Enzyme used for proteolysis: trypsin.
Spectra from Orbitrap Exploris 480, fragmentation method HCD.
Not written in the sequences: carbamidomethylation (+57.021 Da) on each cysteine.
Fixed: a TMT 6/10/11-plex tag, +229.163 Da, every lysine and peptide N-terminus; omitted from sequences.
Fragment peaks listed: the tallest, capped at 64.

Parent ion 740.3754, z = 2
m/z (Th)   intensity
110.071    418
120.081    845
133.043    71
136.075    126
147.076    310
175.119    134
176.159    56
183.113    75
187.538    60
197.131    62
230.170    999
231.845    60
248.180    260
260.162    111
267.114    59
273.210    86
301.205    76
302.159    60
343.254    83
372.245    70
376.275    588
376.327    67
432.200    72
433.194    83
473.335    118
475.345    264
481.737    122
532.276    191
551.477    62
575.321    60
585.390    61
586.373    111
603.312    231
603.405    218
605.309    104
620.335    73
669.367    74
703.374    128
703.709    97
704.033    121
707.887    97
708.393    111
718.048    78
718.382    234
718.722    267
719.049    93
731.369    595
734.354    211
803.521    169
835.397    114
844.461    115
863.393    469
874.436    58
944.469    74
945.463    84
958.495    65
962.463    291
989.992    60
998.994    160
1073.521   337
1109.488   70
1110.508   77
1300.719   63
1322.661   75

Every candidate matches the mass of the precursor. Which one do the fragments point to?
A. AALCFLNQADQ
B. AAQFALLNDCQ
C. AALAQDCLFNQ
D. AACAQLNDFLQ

Answer: D (AACAQLNDFLQ).

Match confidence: firm
Interpreted peaks:
147.076	y1
260.162	y2
301.205	b1
372.245	b2
532.276	b3
603.312	b4
731.369	b5
844.461	b6
958.495	b7
1073.521	b8
273.210	a1
575.321	a4
703.374	a5
120.081	imm. F
133.043	imm. C(cam)
230.170	tag ion